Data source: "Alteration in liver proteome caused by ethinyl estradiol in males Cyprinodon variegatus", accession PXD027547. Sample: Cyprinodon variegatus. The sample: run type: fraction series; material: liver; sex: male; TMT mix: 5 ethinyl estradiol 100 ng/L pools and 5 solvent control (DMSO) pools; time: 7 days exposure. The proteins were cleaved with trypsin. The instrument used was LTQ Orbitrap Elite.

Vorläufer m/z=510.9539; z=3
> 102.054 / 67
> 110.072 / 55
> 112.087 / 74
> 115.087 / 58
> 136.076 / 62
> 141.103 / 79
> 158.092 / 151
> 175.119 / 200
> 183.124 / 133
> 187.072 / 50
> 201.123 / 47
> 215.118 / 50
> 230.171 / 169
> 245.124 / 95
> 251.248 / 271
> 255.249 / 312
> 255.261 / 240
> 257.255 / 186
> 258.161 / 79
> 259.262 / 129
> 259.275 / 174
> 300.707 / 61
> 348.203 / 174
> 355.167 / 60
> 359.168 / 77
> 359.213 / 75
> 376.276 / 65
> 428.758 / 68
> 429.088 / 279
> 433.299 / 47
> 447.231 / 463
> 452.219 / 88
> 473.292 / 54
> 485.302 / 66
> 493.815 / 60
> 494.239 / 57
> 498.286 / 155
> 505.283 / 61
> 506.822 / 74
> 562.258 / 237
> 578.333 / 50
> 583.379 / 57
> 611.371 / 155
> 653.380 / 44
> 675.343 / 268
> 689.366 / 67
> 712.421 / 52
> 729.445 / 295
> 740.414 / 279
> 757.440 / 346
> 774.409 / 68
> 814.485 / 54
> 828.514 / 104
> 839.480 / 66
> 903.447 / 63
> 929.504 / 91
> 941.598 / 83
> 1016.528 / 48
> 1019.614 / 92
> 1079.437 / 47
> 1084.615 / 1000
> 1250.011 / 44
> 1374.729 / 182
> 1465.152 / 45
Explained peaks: 175.119 is y1, 447.231 is y4, 562.258 is y5, 675.343 is y6, 774.409 is y7, 903.447 is y8, 1016.528 is y9, 359.213 is b1, 258.161 is b2²⁺, 757.440 is b4, 428.758 is b5²⁺, 485.302 is b6²⁺, 1084.615 is b7, 578.333 is b8²⁺, 158.092 is y1-NH3, 245.124 is y2-NH3, 359.168 is y3-NH3, 498.286 is b2-NH3, 611.371 is b3-NH3, 740.414 is b4-NH3, 839.480 is b5-NH3, 729.445 is a4, 187.072 is internal DA, 102.054 is imm(E), 112.087 is imm(R-NH3), 230.171 is intact tag
Putative peptide: [+229.1629]-ERLEVLDANSR (confidence 0.99)
Elemental formula: C61[13C]4H112N19[15N]O22
Calculated monoisotopic mass: 1529.8365 Da
Intensity explained: 55%
Cleavages seen: 9 of 10
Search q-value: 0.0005
Stretches of unproven order: N9-S10